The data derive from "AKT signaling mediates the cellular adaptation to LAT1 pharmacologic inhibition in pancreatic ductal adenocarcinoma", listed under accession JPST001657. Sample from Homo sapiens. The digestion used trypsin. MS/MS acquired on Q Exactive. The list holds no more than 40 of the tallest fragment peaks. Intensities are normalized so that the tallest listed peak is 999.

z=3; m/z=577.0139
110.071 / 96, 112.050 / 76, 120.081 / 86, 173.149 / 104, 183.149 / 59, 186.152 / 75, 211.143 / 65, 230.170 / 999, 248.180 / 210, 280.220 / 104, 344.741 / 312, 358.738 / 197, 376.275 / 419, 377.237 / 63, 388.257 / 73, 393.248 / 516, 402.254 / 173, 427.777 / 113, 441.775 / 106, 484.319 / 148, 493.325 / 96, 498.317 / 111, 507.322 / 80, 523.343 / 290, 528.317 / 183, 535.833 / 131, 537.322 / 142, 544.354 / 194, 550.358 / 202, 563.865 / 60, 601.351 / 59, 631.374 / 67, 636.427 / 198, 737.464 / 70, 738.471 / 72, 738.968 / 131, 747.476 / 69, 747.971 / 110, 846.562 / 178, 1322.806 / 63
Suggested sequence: (+229.16)-K(+229.16)ES(+79.97)PLLFK(+229.16)
Match probability: 0.99
Also possible: none close
Modified residues: a TMT 6/10/11-plex tag on the N-terminus, a TMT 6/10/11-plex tag on K1, phosphorylation on S3 and a TMT 6/10/11-plex tag on K8; Monoisotopic mass: 1728.0195 Da; Precursor error: +0.2 ppm; Share of listed intensity explained: 51%; Protein: Moesin (MSN, P26038); Residues: 72-79; Species: Homo sapiens; Observed mass: 1728.020 Da
Ions assigned:
376.275,y1 +K(+229.16)
523.343,y2 +F
636.427,y3 +L
846.562,y5 +PL
358.738,b2^2+ +(+229.16)-K(+229.16)E
393.248,b3-98^2+
441.775,b4-98^2+
498.317,b5-98^2+
544.354,p-98^3+
120.081,imm F
230.170,whole tag